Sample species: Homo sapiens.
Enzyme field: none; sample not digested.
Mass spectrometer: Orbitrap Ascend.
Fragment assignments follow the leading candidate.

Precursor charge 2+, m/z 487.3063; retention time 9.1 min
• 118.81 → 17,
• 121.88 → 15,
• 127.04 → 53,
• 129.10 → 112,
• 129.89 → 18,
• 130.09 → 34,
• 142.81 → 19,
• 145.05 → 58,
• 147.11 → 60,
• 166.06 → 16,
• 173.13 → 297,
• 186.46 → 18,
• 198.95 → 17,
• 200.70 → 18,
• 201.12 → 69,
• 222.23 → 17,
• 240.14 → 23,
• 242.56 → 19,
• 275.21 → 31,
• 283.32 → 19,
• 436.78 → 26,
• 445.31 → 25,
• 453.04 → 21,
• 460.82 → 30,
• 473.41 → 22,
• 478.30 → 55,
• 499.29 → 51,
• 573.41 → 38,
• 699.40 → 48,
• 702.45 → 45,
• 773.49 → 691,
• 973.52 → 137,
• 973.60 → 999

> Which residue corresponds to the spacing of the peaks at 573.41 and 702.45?
The gap comes to 129.04. The residue that fits is glutamate (E), residue mass 129.04.

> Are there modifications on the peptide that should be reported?
None to report.

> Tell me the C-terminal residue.
It is lysine (K).

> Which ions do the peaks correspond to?
y1 +K (147.11); y2 +K (275.21); y4 +AV (445.31); y5 +K (573.41); y6 +E (702.45); y7 +A (773.49); y8++ +V (436.78); b2 +TV (201.12); b7 (699.40); y1-H2O (129.10); y1-NH3 (130.09); a2 (173.13); prec-H2O++ (478.30); prec (973.60)

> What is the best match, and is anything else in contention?
TVAEKAVKK (very strong)

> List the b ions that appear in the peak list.
b2 and b7.

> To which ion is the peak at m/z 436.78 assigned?
The ion y8++ gives the peak at m/z 436.78; it corresponds to the last 8 residues (VAEKAVKK), charge 2+.

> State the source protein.
Structural maintenance of chromosomes flexible hinge domain-containing protein 1 (SMCHD1, A6NHR9), residues 672 to 680.